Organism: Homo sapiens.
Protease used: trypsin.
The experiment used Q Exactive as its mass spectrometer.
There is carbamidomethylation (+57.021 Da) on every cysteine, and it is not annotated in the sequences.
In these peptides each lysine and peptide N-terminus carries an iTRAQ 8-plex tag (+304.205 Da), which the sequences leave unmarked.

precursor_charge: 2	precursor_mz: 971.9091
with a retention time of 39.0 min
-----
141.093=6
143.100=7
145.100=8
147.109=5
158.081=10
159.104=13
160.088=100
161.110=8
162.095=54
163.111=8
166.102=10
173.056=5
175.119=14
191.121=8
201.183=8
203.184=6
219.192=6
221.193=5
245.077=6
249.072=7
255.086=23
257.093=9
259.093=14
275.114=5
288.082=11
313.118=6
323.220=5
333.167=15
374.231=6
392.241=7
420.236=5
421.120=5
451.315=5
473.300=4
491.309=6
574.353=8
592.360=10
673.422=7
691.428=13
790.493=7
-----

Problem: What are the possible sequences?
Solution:
1. SVTVVEDDEDEDGDD, 99%

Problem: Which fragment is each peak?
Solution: {"249.072": "y2", "421.120": "y4", "392.241": "b1", "491.309": "b2", "592.360": "b3", "691.428": "b4", "790.493": "b5", "288.082": "y3-18", "473.300": "b2-18", "574.353": "b3-18", "673.422": "b4-18"}

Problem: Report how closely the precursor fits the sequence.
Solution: Computed m/z 971.9132, giving -4.2 ppm error.

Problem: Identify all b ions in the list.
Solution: b1, b2, b3, b4 and b5.